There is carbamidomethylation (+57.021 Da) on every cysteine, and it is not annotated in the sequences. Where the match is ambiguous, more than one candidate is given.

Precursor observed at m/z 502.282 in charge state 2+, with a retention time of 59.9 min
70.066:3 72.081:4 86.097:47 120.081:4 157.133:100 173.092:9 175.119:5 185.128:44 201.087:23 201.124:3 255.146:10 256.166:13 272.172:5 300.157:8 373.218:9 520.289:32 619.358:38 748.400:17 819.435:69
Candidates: {"AIAEVFTPR": "confident, 99%"}
Modifications: none | Monoisotopic mass: 1002.5498 Da | Matched intensity: 99% | Precursor neutral mass: 1002.549 Da
Peaks accounted for: imm(P) = 70.066, imm(V) = 72.081, imm(L/I) = 86.097, imm(F) = 120.081, a(2) = 157.133, internal-AE-CO = 173.092, y(1) = 175.119, b(2) = 185.128, internal-AE = 201.087, y(2)-NH3 = 255.146, b(3) = 256.166, y(2) = 272.172, internal-AEV = 300.157, y(3) = 373.218, y(4) = 520.289, y(5) = 619.358, y(6) = 748.400, y(7) = 819.435

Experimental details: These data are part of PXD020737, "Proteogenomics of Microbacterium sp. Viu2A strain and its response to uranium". The biological material was derived from Microbacterium sp. The sample: strain: Viu2A. The peptides result from digestion with trypsin. Tandem mass spectra were obtained on Q Exactive HF.